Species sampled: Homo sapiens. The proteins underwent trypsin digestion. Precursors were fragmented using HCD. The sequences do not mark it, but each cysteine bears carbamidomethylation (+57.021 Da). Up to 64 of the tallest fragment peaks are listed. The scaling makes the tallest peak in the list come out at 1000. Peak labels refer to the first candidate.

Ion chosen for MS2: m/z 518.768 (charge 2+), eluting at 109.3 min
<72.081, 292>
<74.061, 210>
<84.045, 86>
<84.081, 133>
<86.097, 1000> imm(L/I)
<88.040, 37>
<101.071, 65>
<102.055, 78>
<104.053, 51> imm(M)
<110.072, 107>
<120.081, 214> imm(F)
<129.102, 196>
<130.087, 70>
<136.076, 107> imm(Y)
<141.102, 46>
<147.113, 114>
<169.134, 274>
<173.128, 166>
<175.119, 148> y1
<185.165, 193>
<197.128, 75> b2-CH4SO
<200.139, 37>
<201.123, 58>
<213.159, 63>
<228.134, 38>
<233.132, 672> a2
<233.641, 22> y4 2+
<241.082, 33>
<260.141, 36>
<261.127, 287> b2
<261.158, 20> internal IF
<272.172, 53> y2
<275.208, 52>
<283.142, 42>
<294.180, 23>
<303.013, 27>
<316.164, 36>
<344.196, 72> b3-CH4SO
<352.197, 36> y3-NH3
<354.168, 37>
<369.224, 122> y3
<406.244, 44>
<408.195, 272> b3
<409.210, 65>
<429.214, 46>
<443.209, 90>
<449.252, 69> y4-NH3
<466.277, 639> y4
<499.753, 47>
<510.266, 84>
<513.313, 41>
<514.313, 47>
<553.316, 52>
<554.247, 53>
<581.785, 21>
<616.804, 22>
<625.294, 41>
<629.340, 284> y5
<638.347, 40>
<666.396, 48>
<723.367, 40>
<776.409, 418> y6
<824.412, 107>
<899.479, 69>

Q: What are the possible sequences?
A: {"M[Oxidation]IFYPPPR": "very high"}